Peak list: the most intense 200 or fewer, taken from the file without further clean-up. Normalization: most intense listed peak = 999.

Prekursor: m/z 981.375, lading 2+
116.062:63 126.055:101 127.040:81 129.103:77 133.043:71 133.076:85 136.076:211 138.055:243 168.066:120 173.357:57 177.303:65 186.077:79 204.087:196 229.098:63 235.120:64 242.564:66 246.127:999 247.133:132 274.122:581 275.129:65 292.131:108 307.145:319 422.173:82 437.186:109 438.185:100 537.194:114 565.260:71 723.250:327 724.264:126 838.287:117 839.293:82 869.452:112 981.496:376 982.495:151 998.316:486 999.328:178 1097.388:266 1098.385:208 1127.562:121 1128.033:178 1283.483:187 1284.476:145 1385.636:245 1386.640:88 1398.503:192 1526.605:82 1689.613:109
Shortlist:
1. C(+57.02)IYQNWVC(+57.02)DGEDDC(+57.02)K: 0.99
PTMs: carbamidomethylation on C1, carbamidomethylation on C8 and carbamidomethylation on C14
Elemental formula: C80H116N22O30S3
Calculated monoisotopic mass: 1960.7390 Da
Share of listed intensity explained: 59%
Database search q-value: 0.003
Source protein: Low-density lipoprotein receptor-related protein 2 (LRP2, P98164)
Position in protein: 234-248
Observed mass: 1960.735 Da
Ions assigned:
- y2, 307.145
- y3, 422.173
- y4, 537.194
- y6, 723.250
- y7, 838.287
- y8, 998.316
- y9, 1097.388
- y10, 1283.483
- b2, 274.122
- b3, 437.186
- y1-18, 129.103
- a1, 133.043
- a2, 246.127
- int. YQ, 292.131
- immonium Y, 136.076
- a2 isotope, 247.133
- y7 isotope, 839.293
- y8 isotope, 999.328
- y9 isotope, 1098.385
- y10 isotope, 1284.476

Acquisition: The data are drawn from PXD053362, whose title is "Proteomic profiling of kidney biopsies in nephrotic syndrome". Species of origin: Homo sapiens. The sample: material: laser-microdissected kidney biopsy tissue (FFPE); clinical group: idiopathic nephrotic syndrome. Protease: trypsin. The spectra come from Orbitrap Exploris 480, and fragmentation was by HCD.